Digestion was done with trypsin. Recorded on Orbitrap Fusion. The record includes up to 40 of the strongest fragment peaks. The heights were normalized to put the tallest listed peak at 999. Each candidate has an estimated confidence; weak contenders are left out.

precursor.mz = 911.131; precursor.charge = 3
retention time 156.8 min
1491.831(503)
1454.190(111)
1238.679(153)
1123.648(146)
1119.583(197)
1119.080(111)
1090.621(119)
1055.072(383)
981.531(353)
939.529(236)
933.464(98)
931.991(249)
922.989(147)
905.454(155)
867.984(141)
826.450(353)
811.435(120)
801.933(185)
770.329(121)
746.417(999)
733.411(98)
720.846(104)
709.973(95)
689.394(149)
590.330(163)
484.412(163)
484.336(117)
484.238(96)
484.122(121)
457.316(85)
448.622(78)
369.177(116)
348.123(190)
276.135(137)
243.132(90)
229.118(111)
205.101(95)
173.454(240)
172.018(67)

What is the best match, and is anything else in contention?
MTDFGAFVELEPGVDALLHVSQISR
P(correct): 0.99

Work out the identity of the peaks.
| m/z | ion |
|---|---|
| 205.101 | a2 |
| 229.118 | internal VE |
| 243.132 | internal EL |
| 276.135 | internal FGA |
| 348.123 | b3 |
| 369.177 | internal PGVD |
| 590.330 | y5 |
| 689.394 | y6 |
| 746.417 | y14^2 |
| 770.329 | b7 |
| 801.933 | y15-18^2 |
| 826.450 | y7 |
| 905.454 | prec-17^3 |
| 922.989 | y17-18^2 |
| 931.991 | y17^2 |
| 939.529 | y8 |
| 981.531 | y18^2 |
| 1055.072 | y19^2 |
| 1119.080 | y21^2 |
| 1119.583 | y21^2+i |
| 1123.648 | y10 |
| 1238.679 | y11 |
| 1491.831 | y14 |